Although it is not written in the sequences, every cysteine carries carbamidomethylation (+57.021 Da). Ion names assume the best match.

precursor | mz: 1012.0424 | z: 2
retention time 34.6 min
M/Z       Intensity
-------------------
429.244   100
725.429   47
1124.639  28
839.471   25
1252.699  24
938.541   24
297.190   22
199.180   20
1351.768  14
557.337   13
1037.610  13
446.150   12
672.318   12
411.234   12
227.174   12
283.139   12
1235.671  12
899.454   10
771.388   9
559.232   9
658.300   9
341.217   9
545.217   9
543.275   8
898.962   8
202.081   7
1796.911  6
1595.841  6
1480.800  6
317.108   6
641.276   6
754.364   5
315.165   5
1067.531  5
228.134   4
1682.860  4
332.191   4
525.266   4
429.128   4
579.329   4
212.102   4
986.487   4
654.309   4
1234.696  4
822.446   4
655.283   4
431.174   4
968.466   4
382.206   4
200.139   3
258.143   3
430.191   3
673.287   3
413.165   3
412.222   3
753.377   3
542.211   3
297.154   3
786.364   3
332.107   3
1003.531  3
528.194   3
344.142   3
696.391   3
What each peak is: a2 = 199.180, int AK = 200.139, int NS = 202.081, int NP = 212.102, b2 = 227.174, int IN = 228.134, y2-NH3 = 258.143, int NPA = 283.139, int PAK = 297.190, y3-NH3 = 315.165, int NSD = 317.108, int SDE = 332.107, y3 = 332.191, b3 = 341.217, int DEV = 344.142, int VNPA = 382.206, y4-H2O = 411.234, y4-NH3 = 412.222, y4 = 429.244, int INSD = 430.191, int SDEV = 431.174, int NSDE = 446.150, b5-H2O = 525.266, b5 = 543.275, y5 = 557.337, b6-H2O = 654.309, b6 = 672.318, y7 = 725.429, b7-H2O = 753.377, b7-NH3 = 754.364, b7 = 771.388, y8-NH3 = 822.446, y8 = 839.471, y17^2+ = 898.962, b8 = 899.454, y9 = 938.541, b9-H2O = 968.466, b9 = 986.487, prec-NH3^2+ = 1003.531, y10 = 1037.610, b10-H2O = 1067.531, y11 = 1124.639, y12-H2O = 1234.696, y12-NH3 = 1235.671, y12 = 1252.699, y13 = 1351.768, y14 = 1480.800, y15 = 1595.841, y16 = 1682.860, y17 = 1796.911
Hits:
* IINSDEVQSVVNPAKPGQK, probability 0.99
PTMs: none | Formula: C87H147N25O30 | Theoretical neutral mass: 2022.0746 Da | Explained intensity: 90% | Cleavages seen: 14 of 18 | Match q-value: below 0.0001 | Neutral mass: 2022.070 Da

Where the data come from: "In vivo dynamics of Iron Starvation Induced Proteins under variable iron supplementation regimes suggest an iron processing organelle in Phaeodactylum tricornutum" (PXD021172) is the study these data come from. The sample under study is from Phaeodactylum tricornutum. Enzymatic digestion was performed using trypsin. The instrument used was Q Exactive Plus.